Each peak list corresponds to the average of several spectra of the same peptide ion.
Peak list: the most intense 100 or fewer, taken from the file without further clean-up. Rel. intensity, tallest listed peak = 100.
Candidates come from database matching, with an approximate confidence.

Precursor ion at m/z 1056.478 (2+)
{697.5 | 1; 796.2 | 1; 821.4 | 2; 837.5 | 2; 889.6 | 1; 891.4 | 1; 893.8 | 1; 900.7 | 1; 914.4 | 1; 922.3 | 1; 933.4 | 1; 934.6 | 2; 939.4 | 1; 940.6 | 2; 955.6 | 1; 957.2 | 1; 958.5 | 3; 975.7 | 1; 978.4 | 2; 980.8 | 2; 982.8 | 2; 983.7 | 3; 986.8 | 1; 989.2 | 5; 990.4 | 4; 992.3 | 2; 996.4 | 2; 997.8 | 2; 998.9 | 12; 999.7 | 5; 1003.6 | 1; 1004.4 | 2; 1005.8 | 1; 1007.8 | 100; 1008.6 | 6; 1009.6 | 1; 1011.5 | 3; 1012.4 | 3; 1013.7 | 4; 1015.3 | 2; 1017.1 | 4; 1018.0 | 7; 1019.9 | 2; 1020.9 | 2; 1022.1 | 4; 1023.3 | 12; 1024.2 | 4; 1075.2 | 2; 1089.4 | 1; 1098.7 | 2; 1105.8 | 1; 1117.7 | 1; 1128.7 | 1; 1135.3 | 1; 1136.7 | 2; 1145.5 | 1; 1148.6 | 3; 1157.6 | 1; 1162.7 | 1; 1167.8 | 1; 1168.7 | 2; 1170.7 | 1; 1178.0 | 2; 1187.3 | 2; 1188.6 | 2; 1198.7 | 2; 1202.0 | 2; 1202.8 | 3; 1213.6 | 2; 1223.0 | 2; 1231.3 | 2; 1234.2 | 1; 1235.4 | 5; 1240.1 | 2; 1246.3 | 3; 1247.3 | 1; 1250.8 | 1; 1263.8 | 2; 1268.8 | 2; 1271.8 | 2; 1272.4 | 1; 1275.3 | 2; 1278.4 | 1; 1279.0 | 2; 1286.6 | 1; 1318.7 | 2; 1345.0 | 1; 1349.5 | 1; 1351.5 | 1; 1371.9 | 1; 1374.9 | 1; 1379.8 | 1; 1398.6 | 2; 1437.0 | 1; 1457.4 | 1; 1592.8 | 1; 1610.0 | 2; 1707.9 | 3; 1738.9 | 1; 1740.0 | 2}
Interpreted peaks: 1707.9 b14, 1188.6 y10-H3PO4, 1610.0 b14-H3PO4, 1007.8 p-H3PO4++
Putative peptide: LNILQDEESRS(ph)NIDEEK (70%) or LNILQDEES(ph)RSNIDEEK (30%)
The site of the modification is ambiguous.

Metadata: The sample material stems from Plasmodium falciparum. Fragmentation type: CID. Fragment tolerance: 0.5 m/z.